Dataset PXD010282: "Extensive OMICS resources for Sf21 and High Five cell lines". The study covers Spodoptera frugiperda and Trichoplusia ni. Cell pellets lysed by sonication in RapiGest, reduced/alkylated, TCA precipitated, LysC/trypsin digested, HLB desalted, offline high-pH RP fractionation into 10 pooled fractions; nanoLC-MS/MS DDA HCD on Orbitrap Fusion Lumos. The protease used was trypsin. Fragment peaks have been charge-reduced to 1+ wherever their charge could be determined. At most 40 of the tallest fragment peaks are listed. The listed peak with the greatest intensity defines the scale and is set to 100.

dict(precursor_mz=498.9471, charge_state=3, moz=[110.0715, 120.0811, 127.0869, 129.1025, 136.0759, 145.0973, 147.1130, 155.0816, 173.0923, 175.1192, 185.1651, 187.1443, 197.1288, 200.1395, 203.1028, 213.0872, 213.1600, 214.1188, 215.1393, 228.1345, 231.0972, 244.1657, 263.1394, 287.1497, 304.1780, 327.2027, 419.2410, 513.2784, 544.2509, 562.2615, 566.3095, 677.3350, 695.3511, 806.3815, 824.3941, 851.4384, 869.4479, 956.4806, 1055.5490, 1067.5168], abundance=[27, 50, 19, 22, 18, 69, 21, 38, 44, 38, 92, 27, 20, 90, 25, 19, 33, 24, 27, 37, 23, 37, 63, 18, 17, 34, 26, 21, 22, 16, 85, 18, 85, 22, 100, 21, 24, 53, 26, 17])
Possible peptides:
#1 IVNIVSGALN[Deamidated]HAASK | 0.90
Mods: deamidation on N10
Molecular formula: C65H111N19O21
Calculated mass: 1493.8202 Da
Intensity explained: 25%
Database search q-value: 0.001
Neutral mass: 1493.819 Da
Order not fixed by the main ion series: I1-V2, G7-N10, H11-S14
Peak labels: immonium H at 110.07, y(1)-H2O at 129.10, y(1) at 147.11, a(2) at 185.17, b(2) at 213.16, b(3) at 327.20, y(5) at 513.28, y(9)-H2O at 851.44, y(9) at 869.45, y(10) at 956.48, y(11) at 1055.55